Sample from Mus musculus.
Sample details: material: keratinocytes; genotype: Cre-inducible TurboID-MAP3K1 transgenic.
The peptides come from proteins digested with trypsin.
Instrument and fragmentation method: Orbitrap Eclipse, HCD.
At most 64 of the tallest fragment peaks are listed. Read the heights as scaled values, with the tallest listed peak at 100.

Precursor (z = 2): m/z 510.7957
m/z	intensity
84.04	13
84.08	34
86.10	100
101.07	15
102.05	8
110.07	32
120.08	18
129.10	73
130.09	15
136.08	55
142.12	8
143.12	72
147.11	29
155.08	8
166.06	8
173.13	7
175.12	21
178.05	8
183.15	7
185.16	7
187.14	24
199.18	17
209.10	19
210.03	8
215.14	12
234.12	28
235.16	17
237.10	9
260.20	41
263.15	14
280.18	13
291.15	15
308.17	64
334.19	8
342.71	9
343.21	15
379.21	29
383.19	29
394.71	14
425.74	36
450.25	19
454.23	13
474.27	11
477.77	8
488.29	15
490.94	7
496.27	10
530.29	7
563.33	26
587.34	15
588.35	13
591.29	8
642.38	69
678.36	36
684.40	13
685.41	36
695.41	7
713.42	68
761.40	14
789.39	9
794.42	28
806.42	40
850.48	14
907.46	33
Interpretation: [+57.0215]-LHAPGLDLK (80%)
Peak assignments: 86.10 (immonium L/I), 129.10 (y1-H2O), 143.12 (a1), 642.38 (y6), 713.42 (y7), 308.17 (b2), 260.20 (y2), 425.74 (y8^2), 84.08 (immonium K-NH3), 110.07 (immonium H), 379.21 (b3), 383.19 (internal PGLD), 147.11 (y1), 209.10 (internal HA), 130.09 (y1-NH3), 850.48 (y8), 761.40 (b7), 280.18 (a2), 496.27 (internal PGLDL), 155.08 (internal PG), 695.41 (y7-H2O)